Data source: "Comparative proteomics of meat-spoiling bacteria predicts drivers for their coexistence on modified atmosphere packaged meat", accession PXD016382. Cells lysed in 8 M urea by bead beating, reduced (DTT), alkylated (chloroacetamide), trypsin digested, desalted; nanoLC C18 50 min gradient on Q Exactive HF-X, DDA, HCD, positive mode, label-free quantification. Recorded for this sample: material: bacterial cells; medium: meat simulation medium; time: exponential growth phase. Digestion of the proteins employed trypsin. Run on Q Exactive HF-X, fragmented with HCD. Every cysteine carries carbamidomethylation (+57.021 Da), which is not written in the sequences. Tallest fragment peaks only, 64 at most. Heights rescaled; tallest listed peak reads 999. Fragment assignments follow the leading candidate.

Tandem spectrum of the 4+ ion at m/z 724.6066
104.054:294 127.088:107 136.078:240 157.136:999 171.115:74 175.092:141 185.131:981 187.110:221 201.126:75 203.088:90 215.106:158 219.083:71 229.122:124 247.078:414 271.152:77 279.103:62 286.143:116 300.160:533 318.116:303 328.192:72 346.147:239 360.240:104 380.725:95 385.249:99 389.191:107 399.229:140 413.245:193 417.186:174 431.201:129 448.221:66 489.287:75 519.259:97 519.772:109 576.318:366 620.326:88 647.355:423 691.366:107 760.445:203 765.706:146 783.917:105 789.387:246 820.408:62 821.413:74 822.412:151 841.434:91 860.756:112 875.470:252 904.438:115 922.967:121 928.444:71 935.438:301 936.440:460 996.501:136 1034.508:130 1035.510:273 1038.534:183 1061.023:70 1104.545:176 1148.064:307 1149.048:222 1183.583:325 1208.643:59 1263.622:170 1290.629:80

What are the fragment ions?
360.240 [y3 +GRK] | 489.287 [y4 +E] | 576.318 [y5 +S] | 647.355 [y6 +A] | 760.445 [y7 +L] | 380.725 [y7 2+] | 875.470 [y8 +D] | 1038.534 [y9 +Y] | 519.772 [y9 2+] | 1208.643 [y11 +GL] | 783.917 [y14 2+ +KET] | 841.434 [y15 2+ +D] | 922.967 [y16 2+ +Y] | 996.501 [y17 2+ +F] | 1061.023 [y18 2+ +E] | 1104.545 [y19 2+ +S] | 1148.064 [y20 2+ +S] | 765.706 [y20 3+] | 1183.583 [y21 2+ +A] | 789.387 [y21 3+] | 822.412 [y22 3+ +V] | 1290.629 [y23 2+ +D] | 860.756 [y23 3+] | 904.438 [y24 3+ +M] | 185.131 [b2 +IA] | 431.201 [b4 +MD] | 157.136 [a2] | 171.115 [VA internal] | 175.092 [AM-CO internal] | 187.110 [DV-CO internal] | 201.126 [DL-CO internal] | 203.088 [AM internal] | 215.106 [DV internal] | 219.083 [MD-CO internal] | 229.122 [DL internal] | 247.078 [MD internal] | 279.103 [YD internal] | 286.143 [DVA internal] | 318.116 [AMD internal] | 346.147 [MDV internal] | 417.186 [AMDV internal] | 104.054 [M immonium] | 136.078 [Y immonium]

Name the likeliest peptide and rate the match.
IAMDVASSEFYDKETGLYDLASEGRK
Reliability: 99%
Probably co-isolated: AIDLVDEACATIR/2 at m/z 723.88, with 300.160 [b3] | 413.245 [b4] | 620.326 [y5] | 691.366 [y6] | 820.408 [y7] | 935.438 [y8] | 1034.508 [y9]